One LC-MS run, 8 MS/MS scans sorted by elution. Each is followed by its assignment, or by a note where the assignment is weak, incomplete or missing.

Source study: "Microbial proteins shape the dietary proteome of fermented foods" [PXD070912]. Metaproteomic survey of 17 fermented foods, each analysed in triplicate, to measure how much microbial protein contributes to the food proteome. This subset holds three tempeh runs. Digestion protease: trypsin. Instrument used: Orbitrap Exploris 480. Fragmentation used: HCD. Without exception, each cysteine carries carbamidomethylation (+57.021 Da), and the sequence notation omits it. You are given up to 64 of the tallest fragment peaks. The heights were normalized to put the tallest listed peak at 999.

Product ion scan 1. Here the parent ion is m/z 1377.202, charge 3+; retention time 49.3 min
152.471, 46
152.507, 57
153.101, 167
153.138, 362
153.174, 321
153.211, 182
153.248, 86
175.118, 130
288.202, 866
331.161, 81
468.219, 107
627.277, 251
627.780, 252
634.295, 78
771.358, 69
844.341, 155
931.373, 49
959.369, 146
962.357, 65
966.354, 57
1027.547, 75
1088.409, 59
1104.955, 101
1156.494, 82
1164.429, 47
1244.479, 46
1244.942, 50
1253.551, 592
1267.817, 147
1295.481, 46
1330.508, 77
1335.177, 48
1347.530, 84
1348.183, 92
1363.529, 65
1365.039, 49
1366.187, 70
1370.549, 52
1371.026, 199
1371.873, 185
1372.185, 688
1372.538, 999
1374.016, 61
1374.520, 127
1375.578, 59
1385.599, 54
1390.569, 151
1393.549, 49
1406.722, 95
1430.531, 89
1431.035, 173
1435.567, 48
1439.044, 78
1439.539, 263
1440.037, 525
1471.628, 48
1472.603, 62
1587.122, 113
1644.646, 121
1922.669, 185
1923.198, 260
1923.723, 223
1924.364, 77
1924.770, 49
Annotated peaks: 175.12 y1 | 288.20 y2 | 634.30 y5 | 771.36 y6 | 1156.49 y9 | 1253.55 y10 | 627.28 y10²⁺ | 1471.63 y12 | 331.16 b3 | 468.22 b4 | 844.34 b8 | 959.37 b9 | 1088.41 b10 | 1390.57 b13 | 931.37 a9 | 627.78 y10²⁺ iso1
Peptide call: KSDHSSSDDESSKPCCDLCMCTASMPPQCHCADIR - 90%
Monoisotopic mass: 4128.5927 Da; Termini: one end was not made by the enzyme; Order not fixed by the main ion series: K1-D3, S5-D8, S11-K13, P14-A23, S24-M25, P27-C29, C31-D33

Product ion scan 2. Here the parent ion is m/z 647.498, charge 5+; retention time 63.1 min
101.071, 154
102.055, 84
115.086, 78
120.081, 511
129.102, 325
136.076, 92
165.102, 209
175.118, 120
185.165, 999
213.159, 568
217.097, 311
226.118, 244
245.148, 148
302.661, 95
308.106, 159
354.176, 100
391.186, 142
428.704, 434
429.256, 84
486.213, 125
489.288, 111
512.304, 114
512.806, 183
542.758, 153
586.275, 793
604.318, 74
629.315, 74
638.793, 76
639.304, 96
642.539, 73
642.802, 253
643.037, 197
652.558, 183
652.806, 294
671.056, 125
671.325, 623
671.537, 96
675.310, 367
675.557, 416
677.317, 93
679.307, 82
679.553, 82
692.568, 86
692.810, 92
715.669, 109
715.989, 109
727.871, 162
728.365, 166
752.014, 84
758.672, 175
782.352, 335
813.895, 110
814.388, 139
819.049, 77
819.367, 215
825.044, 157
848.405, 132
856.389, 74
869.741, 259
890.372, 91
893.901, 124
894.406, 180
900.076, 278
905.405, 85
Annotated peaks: 175.12 y1 | 489.29 y4 | 245.15 y4²⁺ | 604.32 y5 | 302.66 y5²⁺ | 428.70 y7²⁺ | 486.21 y8²⁺ | 542.76 y9²⁺ | 586.28 y10²⁺ | 391.19 y10³⁺ | 671.33 y12²⁺ | 727.87 y13²⁺ | 813.90 y15²⁺ | 893.90 y16²⁺ | 677.32 y18³⁺ | 758.67 y20³⁺ | 782.35 y21³⁺ | 825.04 y22³⁺ | 905.41 y24³⁺ | 213.16 b2 | 890.37 b15²⁺ | 185.17 a2 | 308.11 internal-FC | 101.07 Q immonium | 102.06 E immonium | 120.08 F immonium | 894.41 y16²⁺ iso1
Peptide call: LVFCP(ox)QQAEDDKCGDIGISIDHDDGTRR - 65%

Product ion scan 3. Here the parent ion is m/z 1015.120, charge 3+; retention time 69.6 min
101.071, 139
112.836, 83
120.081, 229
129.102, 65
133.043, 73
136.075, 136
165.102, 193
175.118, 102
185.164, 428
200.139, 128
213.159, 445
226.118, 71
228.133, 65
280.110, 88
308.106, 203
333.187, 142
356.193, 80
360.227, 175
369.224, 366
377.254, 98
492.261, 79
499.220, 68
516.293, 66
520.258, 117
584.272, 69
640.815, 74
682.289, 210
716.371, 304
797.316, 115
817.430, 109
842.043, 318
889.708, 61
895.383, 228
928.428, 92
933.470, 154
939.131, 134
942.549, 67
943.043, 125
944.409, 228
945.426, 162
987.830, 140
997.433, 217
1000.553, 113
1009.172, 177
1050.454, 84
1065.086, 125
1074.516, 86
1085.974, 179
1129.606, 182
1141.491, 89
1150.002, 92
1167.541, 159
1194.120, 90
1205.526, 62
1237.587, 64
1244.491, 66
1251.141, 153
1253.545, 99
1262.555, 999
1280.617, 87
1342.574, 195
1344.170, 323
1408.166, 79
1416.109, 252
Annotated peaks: 175.12 y1 | 333.19 y3 | 682.29 y6 | 797.32 y7 | 997.43 y9 | 499.22 y9²⁺ | 1167.54 y11 | 584.27 y11²⁺ | 1280.62 y12 | 640.82 y12²⁺ | 1050.45 y19²⁺ | 1085.97 y20²⁺ | 1150.00 y21²⁺ | 1262.56 y23²⁺ | 1342.57 y24²⁺ | 895.38 y24³⁺ | 1416.11 y25²⁺ | 944.41 y25³⁺ | 213.16 b2 | 360.23 b3 | 520.26 b4 | 1141.49 y21-NH3²⁺ | 1205.53 y22-NH3²⁺ | 1253.55 y23-H2O²⁺ | 185.16 a2 | 492.26 a4 | 226.12 internal-PQ | 280.11 internal-FC-CO | 308.11 internal-FC | 101.07 Q immonium | 120.08 F immonium | 133.04 C(cam) immonium
Peptide call: LVFCPQQAEDDKCGDIGISIDHD(-h2o)DGTR - 40%; LVFCPQQAEDDKCGDIGISIDHDD(-h2o)GTR - 40%

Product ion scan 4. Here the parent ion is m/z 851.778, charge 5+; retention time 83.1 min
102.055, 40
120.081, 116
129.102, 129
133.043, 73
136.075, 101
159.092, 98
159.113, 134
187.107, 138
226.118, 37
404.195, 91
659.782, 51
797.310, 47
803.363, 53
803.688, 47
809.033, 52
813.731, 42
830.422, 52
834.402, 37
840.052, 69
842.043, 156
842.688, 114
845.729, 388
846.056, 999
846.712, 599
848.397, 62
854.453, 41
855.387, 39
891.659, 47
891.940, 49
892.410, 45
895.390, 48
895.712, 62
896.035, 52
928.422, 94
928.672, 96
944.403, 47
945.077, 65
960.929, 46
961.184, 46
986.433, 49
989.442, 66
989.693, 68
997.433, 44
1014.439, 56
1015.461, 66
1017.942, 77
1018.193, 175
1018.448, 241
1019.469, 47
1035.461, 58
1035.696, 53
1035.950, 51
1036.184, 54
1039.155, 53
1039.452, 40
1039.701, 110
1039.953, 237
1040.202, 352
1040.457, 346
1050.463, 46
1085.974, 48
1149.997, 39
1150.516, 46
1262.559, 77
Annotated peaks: no assignments
Peptide call: not identified

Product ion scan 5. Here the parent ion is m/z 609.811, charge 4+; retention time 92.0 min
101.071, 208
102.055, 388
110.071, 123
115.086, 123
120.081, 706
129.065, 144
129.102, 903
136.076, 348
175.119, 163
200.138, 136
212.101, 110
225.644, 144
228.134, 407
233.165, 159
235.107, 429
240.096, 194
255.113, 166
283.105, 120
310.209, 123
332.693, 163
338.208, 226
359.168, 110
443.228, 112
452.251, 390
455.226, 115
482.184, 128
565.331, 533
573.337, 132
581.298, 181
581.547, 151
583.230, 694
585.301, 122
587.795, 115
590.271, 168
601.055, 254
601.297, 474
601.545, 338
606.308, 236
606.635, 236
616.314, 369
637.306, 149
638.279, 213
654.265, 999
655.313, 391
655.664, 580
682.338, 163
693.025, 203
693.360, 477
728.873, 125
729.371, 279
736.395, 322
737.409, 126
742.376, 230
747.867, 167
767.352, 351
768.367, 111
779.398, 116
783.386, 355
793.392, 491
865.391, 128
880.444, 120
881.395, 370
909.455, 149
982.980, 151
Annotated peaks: 175.12 y1 | 637.31 y5 | 880.44 y14²⁺ | 606.31 y15³⁺ | 693.03 y17³⁺ | 212.10 b2 | 359.17 b3 | 655.31 b11²⁺ | 693.36 y11-NH3²⁺ | 455.23 b4-NH3 | 101.07 Q immonium | 102.06 E immonium | 120.08 F immonium | 136.08 Y immonium
Peptide call: NPFLFGSNRFETLFKNQYGR picked at isotope +1 - 45%; NPFLFGSN(deam)RFETLFKNQYGR - 10%; NPFLFGSNRFETLFKN(deam)QYGR - 5%

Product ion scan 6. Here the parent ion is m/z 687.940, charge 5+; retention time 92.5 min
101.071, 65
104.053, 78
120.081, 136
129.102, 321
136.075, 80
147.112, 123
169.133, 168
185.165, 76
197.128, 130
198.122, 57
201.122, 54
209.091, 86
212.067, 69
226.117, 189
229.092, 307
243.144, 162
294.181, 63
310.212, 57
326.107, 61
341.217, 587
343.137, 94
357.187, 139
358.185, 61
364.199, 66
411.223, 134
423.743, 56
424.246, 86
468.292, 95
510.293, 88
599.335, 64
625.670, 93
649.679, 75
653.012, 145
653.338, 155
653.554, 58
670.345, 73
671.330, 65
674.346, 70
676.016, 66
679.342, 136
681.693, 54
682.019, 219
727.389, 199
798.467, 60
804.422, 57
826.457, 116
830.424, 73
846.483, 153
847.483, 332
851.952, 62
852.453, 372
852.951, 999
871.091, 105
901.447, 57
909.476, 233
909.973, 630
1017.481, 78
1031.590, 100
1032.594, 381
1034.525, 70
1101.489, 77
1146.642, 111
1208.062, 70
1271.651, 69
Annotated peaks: 147.11 y1 | 1101.49 y18²⁺ | 468.29 b4 | 599.34 b5 | 727.39 b6 | 364.20 b6²⁺ | 826.46 b7 | 129.10 y1-H2O | 798.47 a7 | 101.07 Q immonium | 104.05 M immonium | 136.08 Y immonium
Peptide call: RTPLMQVPVLVDLN(deam)GNHLWVNCEQHYSSK - 40%; RTPLMQVPVLVDLNGN(deam)HLWVNCEQHYSSK - 5%; RTPLMQVPVLVDLNGNHLWVN(deam)CEQHYSSK - 5%

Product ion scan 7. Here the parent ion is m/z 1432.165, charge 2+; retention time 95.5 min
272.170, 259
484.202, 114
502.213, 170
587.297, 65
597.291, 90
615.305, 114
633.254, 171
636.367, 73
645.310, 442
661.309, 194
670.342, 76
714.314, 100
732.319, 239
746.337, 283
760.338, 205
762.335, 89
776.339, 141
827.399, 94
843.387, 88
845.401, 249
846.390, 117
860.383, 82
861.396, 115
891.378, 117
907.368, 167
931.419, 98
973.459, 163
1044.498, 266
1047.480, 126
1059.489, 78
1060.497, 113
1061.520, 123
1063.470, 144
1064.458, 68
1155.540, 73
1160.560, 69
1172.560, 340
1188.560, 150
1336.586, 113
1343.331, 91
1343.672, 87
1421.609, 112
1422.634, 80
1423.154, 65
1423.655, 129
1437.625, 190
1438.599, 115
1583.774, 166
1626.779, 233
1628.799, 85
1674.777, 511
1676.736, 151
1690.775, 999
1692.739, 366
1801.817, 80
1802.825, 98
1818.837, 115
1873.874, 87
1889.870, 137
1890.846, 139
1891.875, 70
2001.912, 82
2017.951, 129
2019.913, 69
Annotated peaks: 272.17 y2 | 645.31 y6 | 760.34 y7 | 891.38 y8 | 1047.48 y10 | 1160.56 y11 | 1421.61 y13 | 1674.78 y16 | 1802.83 y17 | 1873.87 y18 | 2001.91 y19 | 502.21 b5 | 615.31 b6 | 762.34 b7 | 861.40 b8 | 1060.50 b10 | 1188.56 b11 | 1172.56 y22-NH3²⁺ | 484.20 b5-H2O | 597.29 b6-H2O | 843.39 b8-H2O | 1422.63 parent-H2O²⁺ | 1423.15 parent-NH3²⁺ | 1423.66 parent-NH3²⁺ iso1
Peptide call: ISGEDLM(ox)VQAQPGVTCLGVMN(deam)GGMQPR picked at isotope +1 - 90%
Monoisotopic mass: 2861.3180 Da; Order not fixed by the main ion series: I1-D5, P12-V14, T15-C16, G18-V19, G22-Q25, P26-R27

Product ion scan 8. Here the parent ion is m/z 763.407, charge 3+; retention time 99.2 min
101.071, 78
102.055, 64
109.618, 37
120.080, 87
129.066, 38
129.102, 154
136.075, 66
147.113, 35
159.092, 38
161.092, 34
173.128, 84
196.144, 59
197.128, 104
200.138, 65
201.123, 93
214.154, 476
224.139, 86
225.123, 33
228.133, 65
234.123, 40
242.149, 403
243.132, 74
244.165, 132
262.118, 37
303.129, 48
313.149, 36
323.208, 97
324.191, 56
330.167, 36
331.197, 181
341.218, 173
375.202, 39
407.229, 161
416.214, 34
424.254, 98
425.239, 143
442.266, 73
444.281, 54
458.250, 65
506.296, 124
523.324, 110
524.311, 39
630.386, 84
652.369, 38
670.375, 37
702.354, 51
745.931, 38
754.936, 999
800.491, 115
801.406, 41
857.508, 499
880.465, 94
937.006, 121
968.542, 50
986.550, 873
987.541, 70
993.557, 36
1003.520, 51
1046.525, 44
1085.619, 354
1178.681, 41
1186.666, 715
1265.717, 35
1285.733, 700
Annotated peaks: 702.35 y5 | 1003.52 y8 | 880.47 y15²⁺ | 937.01 y16²⁺ | 993.56 y17²⁺ | 303.13 b3 | 416.21 b4 | 458.25 y3-H2O | 161.09 a2 | 102.06 E immonium | 159.09 W immonium
Peptide call: TSNILSDVVDLKTSLPEW(ox)VR - 25%; TSNILSDVVDLKTSLP(ox)EWVR - 10%